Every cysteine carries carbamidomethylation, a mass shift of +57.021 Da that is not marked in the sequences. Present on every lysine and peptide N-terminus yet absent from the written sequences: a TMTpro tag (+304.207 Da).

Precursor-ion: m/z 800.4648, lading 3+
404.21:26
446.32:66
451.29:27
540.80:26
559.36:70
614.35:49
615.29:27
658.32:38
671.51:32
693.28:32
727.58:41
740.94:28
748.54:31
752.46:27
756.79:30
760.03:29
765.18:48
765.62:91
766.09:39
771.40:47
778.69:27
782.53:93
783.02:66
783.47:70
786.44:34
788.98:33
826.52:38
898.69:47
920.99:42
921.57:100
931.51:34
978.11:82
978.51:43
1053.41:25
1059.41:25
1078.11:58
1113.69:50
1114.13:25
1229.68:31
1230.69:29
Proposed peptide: VPLLGICLGLQCIVIEAAR
Reliability: low, 50%
Next best: VPLLGLCLGLQCIVIEAAR [low, 50%]
The sequence fits with Ile and with Leu.
What each peak is for the first candidate: 446.32 [y4], 559.36 [y5], 658.32 [y6], 771.40 [y7], 931.51 [y8], 1059.41 [y9], 1229.68 [y11], 404.21 [b1], 727.58 [b4], 920.99 [b14^2+], 1078.11 [b17^2+], 614.35 [b3 or b9^2+], 1230.69 [y11 iso1]

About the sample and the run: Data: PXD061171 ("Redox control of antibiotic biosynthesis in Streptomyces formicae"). Biological source: Streptomyces formicae. Conditions of this sample: material: whole-cell biomass; medium: SFM agar; time: 5 days growth. Digestion was done with trypsin. Which instrument and fragmentation? Orbitrap Eclipse and CID. Fragment tolerance: 0.5 m/z.